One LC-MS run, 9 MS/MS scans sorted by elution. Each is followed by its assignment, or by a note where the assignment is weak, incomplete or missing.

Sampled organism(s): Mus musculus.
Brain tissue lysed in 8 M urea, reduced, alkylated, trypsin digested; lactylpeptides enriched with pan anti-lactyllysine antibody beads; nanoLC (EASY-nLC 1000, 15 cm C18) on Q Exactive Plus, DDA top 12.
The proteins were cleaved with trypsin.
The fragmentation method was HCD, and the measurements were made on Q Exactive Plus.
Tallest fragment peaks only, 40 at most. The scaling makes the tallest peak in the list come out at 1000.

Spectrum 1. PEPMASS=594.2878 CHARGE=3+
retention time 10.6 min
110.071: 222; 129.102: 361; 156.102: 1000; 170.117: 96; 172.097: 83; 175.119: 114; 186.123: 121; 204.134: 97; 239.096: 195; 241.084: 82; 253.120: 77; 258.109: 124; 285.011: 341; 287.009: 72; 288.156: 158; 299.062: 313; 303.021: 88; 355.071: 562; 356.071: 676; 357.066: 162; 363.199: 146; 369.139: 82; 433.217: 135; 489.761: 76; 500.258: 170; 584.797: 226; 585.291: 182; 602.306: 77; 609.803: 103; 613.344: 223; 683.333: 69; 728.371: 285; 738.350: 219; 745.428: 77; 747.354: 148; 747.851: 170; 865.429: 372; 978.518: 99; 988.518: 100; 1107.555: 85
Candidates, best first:
1) SK[Lactyl]EEQELHDIHSTR 0.90
PTMs: lactylation on K2
Observed mass: 1779.842 Da
Interpreted peaks:
* 110.071 = Imm-H
* 175.119 = y1
* 288.156 = b2
* 363.199 = y3
* 433.217 = y7(2+)
* 489.761 = y8(2+)
* 500.258 = y4
* 609.803 = y10-NH3(2+)
* 613.344 = y5
* 728.371 = y6
* 738.350 = y12-H2O(2+)
* 747.354 = y12(2+)
* 747.851 = y12(2+) iso1
* 865.429 = y7
* 978.518 = y8
* 1107.555 = y9

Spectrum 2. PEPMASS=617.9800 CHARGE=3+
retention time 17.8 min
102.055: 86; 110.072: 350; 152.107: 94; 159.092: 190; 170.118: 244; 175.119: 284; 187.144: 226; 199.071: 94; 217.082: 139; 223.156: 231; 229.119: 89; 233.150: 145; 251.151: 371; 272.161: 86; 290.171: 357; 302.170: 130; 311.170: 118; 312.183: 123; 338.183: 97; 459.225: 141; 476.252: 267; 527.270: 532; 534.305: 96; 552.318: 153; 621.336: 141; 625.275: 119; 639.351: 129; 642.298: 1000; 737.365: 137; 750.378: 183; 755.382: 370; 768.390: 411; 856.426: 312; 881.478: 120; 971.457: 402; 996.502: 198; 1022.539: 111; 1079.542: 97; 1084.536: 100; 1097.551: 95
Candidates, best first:
1) HLSK[hydroxyisobutyryl]SELDTIDSQHR 0.90
PTMs: hydroxyisobutyrylation on K4
Observed mass: 1850.918 Da
Interpreted peaks:
* 102.055 = Imm-E
* 110.072 = Imm-H
* 175.119 = y1
* 199.071 = internal SE-H2O
* 217.082 = internal SE
* 223.156 = a2
* 229.119 = internal LD
* 251.151 = b2
* 302.170 = internal SK[hydroxyisobutyryl]
* 311.170 = b5-H2O(2+)
* 338.183 = b3
* 527.270 = y4
* 534.305 = b4-H2O
* 552.318 = b4
* 621.336 = b5-H2O
* 625.275 = y5-NH3
* 639.351 = b5
* 642.298 = y5
* 737.365 = y6-H2O
* 750.378 = b6-H2O
* 755.382 = y6
* 768.390 = b6
* 856.426 = y7
* 881.478 = b7
* 971.457 = y8
* 996.502 = b8
* 1079.542 = b9-H2O
* 1084.536 = y9
* 1097.551 = b9

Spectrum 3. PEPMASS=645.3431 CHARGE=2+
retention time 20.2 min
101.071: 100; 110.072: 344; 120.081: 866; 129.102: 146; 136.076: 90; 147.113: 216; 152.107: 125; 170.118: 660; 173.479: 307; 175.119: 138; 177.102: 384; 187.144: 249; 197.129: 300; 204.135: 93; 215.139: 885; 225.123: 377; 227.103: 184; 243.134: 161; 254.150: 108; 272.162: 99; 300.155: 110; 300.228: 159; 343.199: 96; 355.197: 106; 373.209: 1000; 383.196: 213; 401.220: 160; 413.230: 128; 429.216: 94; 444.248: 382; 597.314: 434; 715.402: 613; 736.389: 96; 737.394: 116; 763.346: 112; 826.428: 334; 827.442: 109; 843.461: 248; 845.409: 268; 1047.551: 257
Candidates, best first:
1) ELGFQGK[hydroxyisobutyryl]APEK 0.90
PTMs: hydroxyisobutyrylation on K7
Observed mass: 1288.672 Da
Interpreted peaks:
* 101.071 = Imm-Q
* 120.081 = Imm-F
* 129.102 = y1-H2O
* 147.113 = y1
* 215.139 = a2
* 225.123 = b2-H2O
* 227.103 = internal PE
* 243.134 = b2
* 272.162 = a3
* 300.155 = b3
* 343.199 = internal GK[hydroxyisobutyryl]A
* 355.197 = y3-H2O
* 373.209 = y3
* 413.230 = y7-H2O(2+)
* 429.216 = b4-H2O
* 444.248 = y4
* 715.402 = y6
* 826.428 = y7-NH3
* 843.461 = y7
* 1047.551 = y9

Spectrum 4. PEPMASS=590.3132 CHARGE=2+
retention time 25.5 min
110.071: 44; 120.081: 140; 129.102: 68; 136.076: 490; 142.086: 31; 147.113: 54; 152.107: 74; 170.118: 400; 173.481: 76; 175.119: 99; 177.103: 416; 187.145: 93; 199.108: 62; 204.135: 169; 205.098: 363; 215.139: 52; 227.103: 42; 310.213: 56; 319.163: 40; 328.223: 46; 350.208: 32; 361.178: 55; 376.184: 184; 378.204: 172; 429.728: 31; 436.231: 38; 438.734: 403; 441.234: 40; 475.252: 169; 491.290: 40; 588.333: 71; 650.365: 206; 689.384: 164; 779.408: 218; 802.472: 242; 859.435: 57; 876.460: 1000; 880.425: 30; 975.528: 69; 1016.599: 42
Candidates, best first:
1) GFVPEK[hydroxyisobutyryl]NFR 0.90
PTMs: hydroxyisobutyrylation on K6
Observed mass: 1178.612 Da
Interpreted peaks:
* 120.081 = Imm-F
* 175.119 = y1
* 177.103 = a2
* 199.108 = internal PE-CO
* 205.098 = b2
* 227.103 = internal PE
* 436.231 = y3
* 438.734 = y6(2+)
* 441.234 = internal PEK[hydroxyisobutyryl]
* 650.365 = y4
* 779.408 = y5
* 859.435 = y6-NH3
* 876.460 = y6
* 975.528 = y7

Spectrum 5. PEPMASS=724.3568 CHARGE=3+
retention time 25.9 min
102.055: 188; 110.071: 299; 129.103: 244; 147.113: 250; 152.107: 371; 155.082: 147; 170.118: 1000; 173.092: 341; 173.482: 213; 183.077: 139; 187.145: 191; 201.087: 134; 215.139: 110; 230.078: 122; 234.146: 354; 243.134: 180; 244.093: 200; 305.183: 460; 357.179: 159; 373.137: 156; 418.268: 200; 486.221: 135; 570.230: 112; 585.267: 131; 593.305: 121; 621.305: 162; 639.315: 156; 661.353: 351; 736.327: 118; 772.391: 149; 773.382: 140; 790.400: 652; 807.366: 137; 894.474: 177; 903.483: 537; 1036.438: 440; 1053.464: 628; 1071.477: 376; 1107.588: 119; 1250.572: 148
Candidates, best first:
1) EATSLHDANDK[hydroxyisobutyryl]LENELASK 0.90
PTMs: hydroxyisobutyrylation on K11
Observed mass: 2170.049 Da
Interpreted peaks:
* 102.055 = a1
* 110.071 = Imm-H
* 129.103 = y1-H2O
* 147.113 = y1
* 173.092 = a2
* 183.077 = b2-H2O
* 201.087 = b2
* 215.139 = internal LE-CO
* 230.078 = internal ND
* 234.146 = y2
* 243.134 = internal LE
* 244.093 = internal EN
* 305.183 = y3
* 357.179 = internal LEN
* 373.137 = internal ENE
* 418.268 = y4
* 486.221 = internal LENE
* 621.305 = b6-H2O
* 639.315 = b6
* 661.353 = y6
* 736.327 = b7-H2O
* 772.391 = y7-H2O
* 790.400 = y7
* 807.366 = b8-H2O
* 903.483 = y8
* 1036.438 = b10-H2O
* 1250.572 = b11-H2O

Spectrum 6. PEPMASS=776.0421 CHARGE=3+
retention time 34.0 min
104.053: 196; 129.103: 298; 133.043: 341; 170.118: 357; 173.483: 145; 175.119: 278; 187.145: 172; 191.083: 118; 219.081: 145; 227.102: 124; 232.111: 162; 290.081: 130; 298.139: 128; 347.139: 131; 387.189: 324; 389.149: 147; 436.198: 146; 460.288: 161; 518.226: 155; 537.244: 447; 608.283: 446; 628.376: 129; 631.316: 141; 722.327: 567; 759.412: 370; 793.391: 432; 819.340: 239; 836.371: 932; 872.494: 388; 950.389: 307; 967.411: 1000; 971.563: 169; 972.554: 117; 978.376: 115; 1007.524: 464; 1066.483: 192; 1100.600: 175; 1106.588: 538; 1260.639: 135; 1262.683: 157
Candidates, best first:
1) LKDGK[hydroxyisobutyryl]MIVEC[Carbamidomethyl]VMNNATC[Carbamidomethyl]TR 0.75
2) LK[hydroxyisobutyryl]DGKMIVEC[Carbamidomethyl]VMNNATC[Carbamidomethyl]TR 0.15
Too few site-determining ions to place the modification firmly.
Observed mass: 2325.104 Da
Interpreted peaks (best match):
* 104.053 = Imm-M
* 133.043 = Imm-C(cam)
* 175.119 = y1
* 290.081 = internal EC[Carbamidomethyl]
* 387.189 = internal DGK[hydroxyisobutyryl]
* 389.149 = internal VEC[Carbamidomethyl]
* 436.198 = y3
* 518.226 = internal DGK[hydroxyisobutyryl]M
* 537.244 = y4
* 608.283 = y5
* 722.327 = y6
* 759.412 = b6
* 819.340 = y7-NH3
* 836.371 = y7
* 872.494 = b7
* 950.389 = y8-NH3
* 967.411 = y8
* 971.563 = b8
* 1066.483 = y9
* 1100.600 = b9
* 1260.639 = b10

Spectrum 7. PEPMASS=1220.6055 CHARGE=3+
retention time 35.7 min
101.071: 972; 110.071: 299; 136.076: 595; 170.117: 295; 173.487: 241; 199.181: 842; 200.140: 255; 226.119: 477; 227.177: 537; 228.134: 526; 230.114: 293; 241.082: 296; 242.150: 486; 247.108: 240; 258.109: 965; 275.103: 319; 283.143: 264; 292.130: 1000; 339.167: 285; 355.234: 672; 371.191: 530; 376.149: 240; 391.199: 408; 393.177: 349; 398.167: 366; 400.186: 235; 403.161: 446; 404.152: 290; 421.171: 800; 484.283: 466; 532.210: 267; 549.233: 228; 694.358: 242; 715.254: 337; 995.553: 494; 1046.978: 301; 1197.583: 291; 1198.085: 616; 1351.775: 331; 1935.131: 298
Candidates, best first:
1) ILQEYQVQYTPQGDSDDGKGNQTVHK[hydroxyisobutyryl]NLDGLL 0.40
Observed mass: 3658.795 Da
Interpreted peaks:
* 101.071 = Imm-Q
* 110.071 = Imm-H
* 136.076 = Imm-Y
* 199.181 = a2
* 227.177 = b2
* 283.143 = internal PQG
* 355.234 = b3
* 371.191 = internal LQE
* 391.199 = internal YQV
* 393.177 = internal QYT
* 398.167 = internal PQGD
* 400.186 = internal NLDG
* 403.161 = internal QEY-H2O
* 421.171 = internal QEY
* 484.283 = b4
* 549.233 = internal QEYQ
* 995.553 = y8
* 1197.583 = y22(2+)
* 1198.085 = y22(2+) iso1

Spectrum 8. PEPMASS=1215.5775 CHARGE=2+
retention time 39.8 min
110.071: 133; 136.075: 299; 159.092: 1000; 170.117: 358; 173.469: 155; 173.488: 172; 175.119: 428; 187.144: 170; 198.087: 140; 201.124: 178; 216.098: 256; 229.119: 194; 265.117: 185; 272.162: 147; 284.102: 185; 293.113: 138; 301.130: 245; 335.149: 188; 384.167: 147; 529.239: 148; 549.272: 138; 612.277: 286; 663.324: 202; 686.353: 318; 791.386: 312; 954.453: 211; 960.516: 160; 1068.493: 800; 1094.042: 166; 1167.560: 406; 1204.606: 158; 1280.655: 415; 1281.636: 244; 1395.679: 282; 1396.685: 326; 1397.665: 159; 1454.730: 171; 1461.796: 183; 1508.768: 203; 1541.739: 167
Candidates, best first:
1) EVWNTYELDLVNYQNK[hydroxyisobutyryl]C[Carbamidomethyl]R 0.90
PTMs: hydroxyisobutyrylation on K16 and carbamidomethylation on C17
Observed mass: 2429.140 Da
Interpreted peaks:
* 136.075 = Imm-Y
* 159.092 = Imm-W
* 175.119 = y1
* 198.087 = internal NT-H2O
* 201.124 = a2
* 216.098 = internal NT
* 229.119 = b2
* 265.117 = internal TY
* 293.113 = internal YE
* 301.130 = internal WN
* 335.149 = y2
* 529.239 = b4
* 549.272 = y3
* 612.277 = b5-H2O
* 663.324 = y4
* 791.386 = y5
* 954.453 = y6
* 1068.493 = y7
* 1167.560 = y8
* 1280.655 = y9
* 1395.679 = y10
* 1396.685 = y10 iso1
* 1508.768 = y11

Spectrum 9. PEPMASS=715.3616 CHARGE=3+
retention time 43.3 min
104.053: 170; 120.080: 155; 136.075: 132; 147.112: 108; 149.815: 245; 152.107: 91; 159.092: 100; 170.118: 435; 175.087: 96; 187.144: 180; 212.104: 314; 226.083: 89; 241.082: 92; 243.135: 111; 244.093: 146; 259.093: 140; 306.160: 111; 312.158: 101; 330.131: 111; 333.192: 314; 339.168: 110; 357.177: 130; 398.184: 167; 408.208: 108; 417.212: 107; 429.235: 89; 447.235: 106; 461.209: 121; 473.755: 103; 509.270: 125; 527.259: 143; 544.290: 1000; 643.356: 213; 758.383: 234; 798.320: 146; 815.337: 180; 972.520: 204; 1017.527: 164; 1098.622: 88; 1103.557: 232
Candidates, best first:
1) ENLEEEAIIMK[hydroxyisobutyryl]DVPNWK 0.90
PTMs: hydroxyisobutyrylation on K11
Observed mass: 2143.063 Da
Interpreted peaks:
* 104.053 = Imm-M
* 147.112 = y1
* 159.092 = Imm-W
* 212.104 = internal PN
* 226.083 = b2-H2O
* 241.082 = internal EE-H2O
* 243.135 = internal LE
* 244.093 = b2
* 259.093 = internal EE
* 330.131 = internal EEA
* 333.192 = y2
* 339.168 = b3-H2O
* 357.177 = b3
* 398.184 = internal PNW
* 429.235 = internal K[hydroxyisobutyryl]DV
* 447.235 = y3
* 461.209 = internal MK[hydroxyisobutyryl]D
* 527.259 = y4-NH3
* 544.290 = y4
* 643.356 = y5
* 758.383 = y6
* 798.320 = b7-NH3
* 815.337 = b7
* 972.520 = y7
* 1103.557 = y8